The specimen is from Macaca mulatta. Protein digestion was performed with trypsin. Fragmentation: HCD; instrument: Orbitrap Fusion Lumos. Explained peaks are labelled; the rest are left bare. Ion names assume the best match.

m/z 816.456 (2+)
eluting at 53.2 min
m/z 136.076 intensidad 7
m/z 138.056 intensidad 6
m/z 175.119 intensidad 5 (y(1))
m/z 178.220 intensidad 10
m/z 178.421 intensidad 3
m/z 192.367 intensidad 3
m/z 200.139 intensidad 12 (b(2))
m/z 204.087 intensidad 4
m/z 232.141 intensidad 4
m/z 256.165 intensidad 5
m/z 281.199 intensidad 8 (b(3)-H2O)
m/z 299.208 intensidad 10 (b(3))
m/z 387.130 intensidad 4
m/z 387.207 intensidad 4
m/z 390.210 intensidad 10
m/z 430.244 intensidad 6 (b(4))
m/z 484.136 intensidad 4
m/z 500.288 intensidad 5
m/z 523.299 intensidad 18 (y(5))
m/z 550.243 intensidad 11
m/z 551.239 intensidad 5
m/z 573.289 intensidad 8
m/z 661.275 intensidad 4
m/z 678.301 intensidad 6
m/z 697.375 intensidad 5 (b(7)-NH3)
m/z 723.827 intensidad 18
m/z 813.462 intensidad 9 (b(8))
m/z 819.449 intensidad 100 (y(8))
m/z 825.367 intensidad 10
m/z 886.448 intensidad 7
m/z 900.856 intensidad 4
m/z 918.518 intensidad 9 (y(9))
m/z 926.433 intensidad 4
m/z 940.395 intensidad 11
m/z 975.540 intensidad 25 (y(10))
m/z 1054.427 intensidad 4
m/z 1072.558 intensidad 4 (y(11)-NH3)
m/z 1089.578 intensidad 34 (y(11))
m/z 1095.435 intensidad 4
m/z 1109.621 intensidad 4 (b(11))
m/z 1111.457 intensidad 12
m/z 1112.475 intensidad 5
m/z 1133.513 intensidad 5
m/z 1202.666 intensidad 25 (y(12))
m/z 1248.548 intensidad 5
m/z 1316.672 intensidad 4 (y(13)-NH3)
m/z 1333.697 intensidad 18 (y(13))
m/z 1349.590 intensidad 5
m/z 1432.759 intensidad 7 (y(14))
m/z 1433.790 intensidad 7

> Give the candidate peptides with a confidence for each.
AKVMLNGVPAQPPGPR, secure, 99%